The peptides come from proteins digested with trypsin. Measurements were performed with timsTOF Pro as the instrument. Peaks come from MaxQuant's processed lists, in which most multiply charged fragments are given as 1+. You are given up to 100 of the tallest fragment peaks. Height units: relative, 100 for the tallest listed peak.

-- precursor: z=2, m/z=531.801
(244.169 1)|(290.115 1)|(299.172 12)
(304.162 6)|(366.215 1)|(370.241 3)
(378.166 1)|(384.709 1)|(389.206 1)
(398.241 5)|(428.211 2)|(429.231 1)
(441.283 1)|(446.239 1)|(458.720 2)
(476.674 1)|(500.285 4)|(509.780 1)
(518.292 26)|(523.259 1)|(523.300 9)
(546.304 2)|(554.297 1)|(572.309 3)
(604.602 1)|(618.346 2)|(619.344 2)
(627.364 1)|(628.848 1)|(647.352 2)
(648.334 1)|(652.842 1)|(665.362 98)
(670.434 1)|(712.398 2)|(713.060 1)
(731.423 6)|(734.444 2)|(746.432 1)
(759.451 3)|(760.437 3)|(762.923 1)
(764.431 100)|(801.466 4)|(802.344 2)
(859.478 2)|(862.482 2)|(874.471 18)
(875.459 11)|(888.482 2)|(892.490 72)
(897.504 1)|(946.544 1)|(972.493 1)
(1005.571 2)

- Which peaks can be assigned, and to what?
  y2 +ER: 304.162
y3 +K(+86.04): 518.292
y4 +F: 665.362
y5 +V: 764.431
y6 +Q: 892.490
y7 +L: 1005.571
b3 +GLQ: 299.172
b4 +V: 398.241
b7 +FK(+86.04)E: 888.482
y3-H2O: 500.285
y4-H2O: 647.352
y4-NH3: 648.334
y6-H2O: 874.471
y6-NH3: 875.459

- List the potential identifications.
  GLQVFK(+86.04)ER, probability 90%

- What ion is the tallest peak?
  It is y5 at m/z 764.431: the last 5 residues (VFKER), charge 1+.

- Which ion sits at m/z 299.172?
  The identity of the m/z 299.172 peak is b3: the first 3 residues (GLQ), charge 1+.